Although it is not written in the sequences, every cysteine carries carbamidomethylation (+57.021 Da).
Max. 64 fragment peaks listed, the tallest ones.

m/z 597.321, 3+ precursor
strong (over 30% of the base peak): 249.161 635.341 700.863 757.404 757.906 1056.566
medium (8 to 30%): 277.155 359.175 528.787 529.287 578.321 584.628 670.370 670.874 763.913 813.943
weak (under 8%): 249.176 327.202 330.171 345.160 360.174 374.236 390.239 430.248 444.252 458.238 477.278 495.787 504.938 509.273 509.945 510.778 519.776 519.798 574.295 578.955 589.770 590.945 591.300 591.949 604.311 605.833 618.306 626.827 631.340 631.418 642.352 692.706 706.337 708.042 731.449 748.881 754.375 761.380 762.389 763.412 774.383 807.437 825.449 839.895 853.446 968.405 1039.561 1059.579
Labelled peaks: 374.236: y4+, 1056.566: y10+, 528.787: y10++, 578.321: y11++, 635.341: y12++, 700.863: y13++, 757.404: y14++, 813.943: y15++, 277.155: b2+, 390.239: b3+, 519.776: y10-H2O++, 626.827: y12-NH3++, 249.161: a2+, 345.160: internal MNV, 359.175: internal LMN, 757.906: y14++ M+1
First choice: YILMNVPNDKIDAVGK
Conf.: 90%
Monoisotopic mass: 1788.9444 Da
Bond coverage: 7 of 15
Precursor neutral mass: 1788.941 Da
Residues whose order the peaks leave open: P7-D12, A13-K16

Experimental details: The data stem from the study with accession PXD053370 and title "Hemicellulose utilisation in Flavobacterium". The analysed material came from Flavobacterium sp. F52. Conditions of this sample: strain: DSM2064 (UW101); material: whole cells; medium: minimal A medium with xyloglucan. Cleavage enzyme: trypsin. The measurements were made on Orbitrap Fusion.